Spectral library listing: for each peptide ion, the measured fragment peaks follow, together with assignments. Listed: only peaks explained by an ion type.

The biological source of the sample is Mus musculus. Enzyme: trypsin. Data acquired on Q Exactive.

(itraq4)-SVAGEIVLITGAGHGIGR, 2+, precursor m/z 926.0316
[110.071]=12 (immonium H)
[112.087]=4 (immonium R-NH3)
[145.108]=19 (intact tag)
[158.092]=5 (y1-NH3)
[167.093]=3 (internal GH-CO)
[175.119]=26 (y1)
[195.087]=4 (internal GH)
[204.146]=9 (a1)
[213.159]=3 (internal IV)
[214.129]=3 (y2-H2O)
[232.140]=37 (b1)
[243.133]=3 (internal EI)
[252.108]=4 (internal GHG)
[300.156]=3 (internal GEI)
[303.215]=13 (a2)
[308.172]=3 (internal HGI)
[313.201]=3 (b2-H2O)
[331.209]=31 (b2)
[345.225]=3 (y3)
[374.253]=7 (a3)
[402.246]=49 (b3)
[459.268]=23 (b4)
[522.279]=3 (y5-NH3)
[539.305]=6 (y5)
[560.315]=17 (a5)
[579.299]=3 (y6-NH3)
[588.311]=100 (b5)
[596.327]=5 (y6)
[667.362]=4 (y7)
[673.399]=7 (a6)
[701.397]=34 (b6)
[724.387]=13 (y8)
[772.468]=3 (a7)
[800.464]=19 (b7)
[808.407]=5 (y9-NH3)
[825.434]=24 (y9)
[913.547]=7 (b8)
[921.486]=3 (y10-NH3)
[938.517]=23 (y10)
[1033.589]=4 (y11-H2O)
[1034.579]=4 (y11-NH3)
[1051.601]=34 (y11)
[1150.668]=34 (y12)
[1263.746]=17 (y13)
[1392.792]=5 (y14)
[1449.817]=16 (b14)
[1503.826]=3 (y16-NH3)
[1520.852]=13 (y16)
[1619.910]=4 (b16)
Estimated confidence: 99%

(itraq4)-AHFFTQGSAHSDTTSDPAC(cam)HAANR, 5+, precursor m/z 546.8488
[101.071]=4 (immonium Q)
[110.071]=49 (immonium H)
[120.081]=100 (immonium F)
[133.043]=10 (immonium C(cam))
[141.102]=9 (internal PA-CO)
[145.108]=8 (intact tag)
[158.093]=6 (y1-NH3)
[169.097]=7 (internal PA)
[175.119]=25 (y1)
[177.107]=4 (b2++)
[181.108]=4 (internal AH-CO)
[203.066]=4 (internal SD)
[209.103]=9 (internal AH)
[216.146]=5 (b1)
[225.098]=5 (internal HS)
[230.114]=5 (internal TQ)
[250.641]=10 (b3++)
[272.136]=7 (y2-NH3)
[284.651]=15 (y5++)
[289.162]=5 (y2)
[298.097]=7 (internal C(cam)H)
[324.174]=5 (b4++)
[325.210]=8 (a2)
[329.128]=8 (internal PAC(cam))
[340.125]=4 (internal HSD)
[353.159]=4 (internal GSAH)
[353.205]=52 (b2)
[356.153]=4 (y6-NH3++)
[360.199]=18 (y3)
[364.667]=10 (y6++)
[365.693]=13 (b5-H2O++)
[369.136]=6 (internal AC(cam)H)
[400.185]=8 (y7++)
[431.236]=45 (y4)
[448.712]=35 (y8++)
[466.185]=3 (internal PAC(cam)H)
[472.280]=12 (a3)
[500.274]=28 (b3)
[501.751]=3 (b8-H2O++)
[537.228]=3 (internal PAC(cam)HA)
[551.268]=4 (y5-NH3)
[568.295]=39 (y5)
[619.348]=3 (a4)
[647.343]=6 (b4)
[711.302]=4 (y6-NH3)
[715.833]=3 (b12++)
[728.327]=34 (y6)
[730.386]=6 (b5-H2O)
[799.364]=21 (y7)
[879.393]=3 (y8-NH3)
[896.417]=33 (y8)
[1011.444]=3 (y9)
[1098.478]=4 (y10)
Estimated confidence: 99%

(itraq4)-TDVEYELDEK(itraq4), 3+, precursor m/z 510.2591
[102.055]=21 (immonium E)
[136.076]=65 (immonium Y)
[145.108]=22 (intact tag)
[218.161]=3 (a1)
[229.118]=4 (internal VE)
[246.157]=6 (b1)
[265.118]=4 (internal EY-CO)
[291.215]=100 (y1)
[293.113]=6 (internal EY)
[361.184]=54 (b2)
[402.247]=32 (y2-H2O)
[420.257]=57 (y2)
[432.258]=6 (a3)
[460.253]=40 (b3)
[517.275]=21 (y3-H2O)
[535.285]=64 (y3)
[561.303]=9 (a4)
[571.286]=3 (b4-H2O)
[589.296]=97 (b4)
[648.370]=18 (y4)
[724.365]=9 (a5)
[752.359]=24 (b5)
[759.402]=5 (y5-H2O)
[853.408]=3 (a6)
[881.403]=14 (b6)
Estimated confidence: 99%

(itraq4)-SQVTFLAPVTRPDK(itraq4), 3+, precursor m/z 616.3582
[120.081]=41 (immonium F)
[145.108]=48 (intact tag)
[204.146]=10 (a1)
[232.141]=21 (b1)
[268.165]=6 (internal APV)
[291.215]=61 (y1)
[332.206]=9 (a2)
[342.190]=7 (b2-H2O)
[360.200]=41 (b2)
[362.207]=12 (internal TFL)
[431.273]=11 (a3)
[454.277]=8 (internal PVTR)
[459.269]=29 (b3)
[478.786]=53 (y7++)
[503.295]=33 (y3)
[514.305]=27 (y8++)
[542.306]=32 (b4-H2O)
[560.317]=20 (b4)
[570.847]=14 (y9++)
[610.687]=7 (prec-NH3+++)
[644.382]=15 (y10++)
[666.358]=25 (internal PVTRPD)
[689.374]=18 (b5-H2O)
[694.905]=16 (y11++)
[707.385]=20 (b5)
[743.420]=8 (y5-NH3)
[744.435]=6 (y12++)
[820.469]=11 (b6)
[859.516]=7 (y6)
[939.539]=11 (y7-NH3)
[956.565]=100 (y7)
[1027.603]=54 (y8)
[1140.685]=28 (y9)
[1287.757]=15 (y10)
[1388.799]=16 (y11)
Estimated confidence: 99%

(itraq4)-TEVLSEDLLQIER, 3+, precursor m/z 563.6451
[101.071]=9 (immonium Q)
[102.055]=16 (immonium E)
[145.108]=23 (intact tag)
[158.092]=16 (y1-NH3)
[175.119]=74 (y1)
[189.087]=7 (internal SE-CO)
[199.071]=6 (internal SE-H2O)
[201.123]=14 (internal LS)
[214.155]=7 (internal LQ-CO)
[217.082]=12 (internal SE)
[229.118]=8 (internal EV)
[242.150]=16 (internal LQ)
[246.157]=16 (b1)
[264.150]=7 (y4-H2O++)
[286.152]=6 (y2-H2O)
[287.135]=9 (y2-NH3)
[304.161]=15 (y2)
[314.098]=6 (internal SED-H2O)
[332.109]=15 (internal SED)
[375.200]=42 (b2)
[417.245]=45 (y3)
[446.274]=14 (a3)
[474.268]=100 (b3)
[527.293]=18 (y4-H2O)
[528.277]=17 (y4-NH3)
[545.304]=95 (y4)
[559.357]=7 (a4)
[587.353]=64 (b4)
[656.374]=30 (b5-H2O)
[658.389]=86 (y5)
[674.384]=14 (b5)
[771.472]=18 (y6)
[785.418]=8 (b6-H2O)
[803.422]=10 (b6)
[886.502]=23 (y7)
[918.454]=95 (b7)
[1031.535]=11 (b8)
[1102.578]=6 (y9)
Estimated confidence: 99%

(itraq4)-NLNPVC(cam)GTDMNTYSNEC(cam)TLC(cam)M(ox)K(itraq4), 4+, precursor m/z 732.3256
[133.043]=10 (immonium C(cam))
[136.076]=19 (immonium Y)
[145.108]=25 (intact tag)
[259.151]=10 (b1)
[291.214]=58 (y1)
[311.171]=5 (internal NPV)
[372.236]=13 (b2)
[374.252]=13 (y2-CH4SO)
[434.134]=9 (internal C(cam)GTD)
[438.251]=8 (y2)
[458.283]=7 (a3)
[486.279]=100 (b3)
[534.284]=18 (y3-CH4SO)
[583.332]=15 (b4)
[598.281]=19 (y3)
[647.366]=8 (y4-CH4SO)
[682.402]=16 (b5)
[711.364]=6 (y4)
[748.413]=7 (y5-CH4SO)
[812.414]=7 (y5)
[842.436]=4 (b6)
[908.448]=5 (y6-CH4SO)
[972.445]=5 (y6)
[1115.533]=3 (b9)
[1116.527]=5 (b9 iso1)
Estimated confidence: 99%